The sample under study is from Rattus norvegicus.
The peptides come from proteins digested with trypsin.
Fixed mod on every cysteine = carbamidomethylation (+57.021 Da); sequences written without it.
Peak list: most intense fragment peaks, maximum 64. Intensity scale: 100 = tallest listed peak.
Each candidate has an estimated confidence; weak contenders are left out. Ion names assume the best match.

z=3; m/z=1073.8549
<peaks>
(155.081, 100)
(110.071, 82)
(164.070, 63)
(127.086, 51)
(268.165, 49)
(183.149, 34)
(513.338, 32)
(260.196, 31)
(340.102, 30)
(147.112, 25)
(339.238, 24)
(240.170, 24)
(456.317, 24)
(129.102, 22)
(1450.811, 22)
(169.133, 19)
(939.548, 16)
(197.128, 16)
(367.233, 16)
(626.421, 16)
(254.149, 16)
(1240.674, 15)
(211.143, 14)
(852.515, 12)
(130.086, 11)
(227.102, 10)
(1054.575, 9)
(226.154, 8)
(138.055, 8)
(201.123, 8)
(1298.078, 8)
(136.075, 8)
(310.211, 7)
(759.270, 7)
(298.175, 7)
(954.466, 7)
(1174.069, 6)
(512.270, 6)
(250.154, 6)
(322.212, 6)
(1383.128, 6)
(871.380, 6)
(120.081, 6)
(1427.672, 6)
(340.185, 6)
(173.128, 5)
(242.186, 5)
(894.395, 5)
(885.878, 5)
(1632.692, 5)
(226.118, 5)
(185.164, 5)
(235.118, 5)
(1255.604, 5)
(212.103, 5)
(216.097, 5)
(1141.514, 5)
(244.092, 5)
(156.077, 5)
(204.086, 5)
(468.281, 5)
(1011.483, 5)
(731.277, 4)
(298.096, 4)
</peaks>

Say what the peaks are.
147.112: y1 +K
260.196: y2 +L
456.317: y4 +PV
513.338: y5 +G
626.421: y6 +L
852.515: y8 +PE
939.548: y9 +S
1054.575: y10 +D
1240.674: y12 +SV
1450.811: y14 +PI
155.081: b2 +GP
268.165: b3 +I
367.233: b4 +V
468.281: b5 +T
1011.483: b9
1632.692: b14
129.102: y1-H2O
130.086: y1-NH3
242.186: y2-H2O
250.154: b3-H2O
127.086: a2
240.170: a3
339.238: a4
169.133: internal PV-CO
173.128: internal VT-CO
183.149: internal PI-CO
197.128: internal PV
201.123: internal VT
211.143: internal PI
216.097: internal TN
227.102: internal PE
235.118: internal HP
244.092: internal NE
254.149: internal GPV
298.096: internal HC
298.175: internal PIS
310.211: internal PIV
340.185: internal PEL
512.270: internal PISVD
110.071: immonium H
136.075: immonium Y

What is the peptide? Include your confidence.
GPIVTNEYHCLGCMHPISVDSPELGPVLK
ID confidence: firm, 99%
Other contenders: none

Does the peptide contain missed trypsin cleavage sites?
Zero missed sites.

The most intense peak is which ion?
m/z 155.081: b2, the first 2 residues (GP), charge 1+.

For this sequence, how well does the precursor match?
The theoretical m/z is 1073.8594, which gives an error of -4.2 ppm.